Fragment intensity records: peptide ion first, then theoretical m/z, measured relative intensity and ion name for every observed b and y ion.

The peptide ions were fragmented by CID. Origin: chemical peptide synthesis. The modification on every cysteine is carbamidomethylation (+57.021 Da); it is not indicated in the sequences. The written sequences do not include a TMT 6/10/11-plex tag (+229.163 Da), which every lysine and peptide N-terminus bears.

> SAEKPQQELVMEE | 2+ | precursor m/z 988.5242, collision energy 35
317.202 (rel. 10) b1
517.282 (rel. 60) b3
550.329 (rel. 20) b6++
614.359 (rel. 70) b7++
678.880 (rel. 400) b8++
735.422 (rel. 630) b9++
784.956 (rel. 1000) b10++
830.427 (rel. 10) y12++
850.476 (rel. 390) b11++
874.540 (rel. 140) b4
877.397 (rel. 10) y7
914.998 (rel. 540) b12++
971.593 (rel. 60) b5
1099.651 (rel. 20) b6
1102.509 (rel. 40) y9
1227.710 (rel. 10) b7
1356.752 (rel. 20) b8
1459.766 (rel. 30) y10
1469.836 (rel. 20) b9
1568.905 (rel. 20) b10

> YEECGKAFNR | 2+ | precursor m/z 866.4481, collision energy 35
289.162 (rel. 19) y2
393.234 (rel. 340) b1
436.230 (rel. 76) y3
461.277 (rel. 19) y6++
507.267 (rel. 208) y4
522.276 (rel. 642) b2
541.292 (rel. 321) y7++
605.814 (rel. 528) y8++
613.318 (rel. 113) b6++
648.837 (rel. 151) b7++
651.319 (rel. 679) b3
670.335 (rel. 113) y9++
722.371 (rel. 340) b8++
779.392 (rel. 1000) b9++
811.349 (rel. 340) b4
868.371 (rel. 38) b5
921.547 (rel. 377) y6
1081.577 (rel. 660) y7
1210.620 (rel. 604) y8
1225.629 (rel. 321) b6
1296.666 (rel. 189) b7
1339.663 (rel. 566) y9
1443.734 (rel. 132) b8
1557.777 (rel. 660) b9

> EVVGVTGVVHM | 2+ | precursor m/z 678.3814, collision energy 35
287.117 (rel. 280) y2
359.213 (rel. 30) b1
386.186 (rel. 110) y3
400.210 (rel. 10) y8++
458.281 (rel. 40) b2
542.276 (rel. 40) y5
557.350 (rel. 70) b3
603.856 (rel. 660) b10++
614.371 (rel. 150) b4
643.323 (rel. 70) y6
713.440 (rel. 160) b5
742.392 (rel. 10) y7
799.413 (rel. 30) y8
814.487 (rel. 90) b6
871.509 (rel. 210) b7
898.482 (rel. 30) y9
970.577 (rel. 490) b8
997.550 (rel. 30) y10
1069.646 (rel. 1000) b9

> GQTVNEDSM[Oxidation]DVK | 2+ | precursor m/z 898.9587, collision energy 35
287.192 (rel. 20) b1
376.276 (rel. 270) y1
415.250 (rel. 60) b2
475.344 (rel. 1000) y2
516.298 (rel. 130) b3
590.371 (rel. 70) y3
591.779 (rel. 10) y8++
615.366 (rel. 160) b4
729.409 (rel. 100) b5
737.406 (rel. 40) y4
755.866 (rel. 20) y11++
824.439 (rel. 560) y5
858.452 (rel. 750) b6
939.465 (rel. 110) y6
973.479 (rel. 990) b7
1060.511 (rel. 50) b8
1068.508 (rel. 50) y7
1182.551 (rel. 160) y8
1207.546 (rel. 40) b9
1281.619 (rel. 80) y9
1322.573 (rel. 800) b10
1382.667 (rel. 70) y10
1421.642 (rel. 180) b11
1510.726 (rel. 10) y11

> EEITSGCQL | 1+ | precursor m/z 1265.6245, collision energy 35
359.213 (rel. 40) b1
488.255 (rel. 520) b2
564.245 (rel. 10) y5
601.339 (rel. 440) b3
665.292 (rel. 40) y6
702.387 (rel. 460) b4
778.376 (rel. 20) y7
789.419 (rel. 340) b5
846.441 (rel. 290) b6
907.419 (rel. 30) y8
1006.471 (rel. 520) b7
1134.530 (rel. 1000) b8

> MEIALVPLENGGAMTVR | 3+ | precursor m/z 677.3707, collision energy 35
274.187 (rel. 40) y2
375.235 (rel. 100) y3
490.253 (rel. 20) b2
506.276 (rel. 80) y4
572.793 (rel. 1000) y11++
577.313 (rel. 70) y5
603.337 (rel. 110) b3
622.327 (rel. 100) y12++
634.334 (rel. 70) y6
691.356 (rel. 120) y7
714.387 (rel. 20) y14++
770.929 (rel. 20) y15++
787.459 (rel. 440) b5
805.398 (rel. 100) y8
886.527 (rel. 940) b6
934.441 (rel. 60) y9
1047.525 (rel. 20) y10
1096.664 (rel. 20) b8
1144.578 (rel. 370) y11

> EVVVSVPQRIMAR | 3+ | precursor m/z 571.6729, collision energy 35
175.119 (rel. 120) y1
246.156 (rel. 20) y2
323.694 (rel. 40) y5++
359.213 (rel. 190) b1
377.197 (rel. 130) y3
436.250 (rel. 270) y7++
458.281 (rel. 410) b2
485.784 (rel. 120) y8++
490.281 (rel. 210) y4
529.300 (rel. 160) y9++
557.350 (rel. 820) b3
578.835 (rel. 60) y10++
612.369 (rel. 220) b9++
628.369 (rel. 270) y11++
646.382 (rel. 40) y5
656.418 (rel. 310) b4
668.911 (rel. 160) b10++
677.903 (rel. 650) y12++
734.431 (rel. 500) b11++
743.450 (rel. 600) b5
769.950 (rel. 1000) b12++
774.440 (rel. 20) y6
842.518 (rel. 140) b6
871.493 (rel. 100) y7
970.561 (rel. 10) y8
1067.630 (rel. 10) b8

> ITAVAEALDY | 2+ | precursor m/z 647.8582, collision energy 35
297.108 (rel. 333) y2
343.254 (rel. 100) b1
410.192 (rel. 100) y3
481.229 (rel. 233) y4
515.339 (rel. 100) b3
610.272 (rel. 133) y5
614.407 (rel. 533) b4
681.309 (rel. 167) y6
685.445 (rel. 333) b5
780.377 (rel. 33) y7
814.487 (rel. 1000) b6
885.524 (rel. 733) b7
998.608 (rel. 467) b8
1113.635 (rel. 300) b9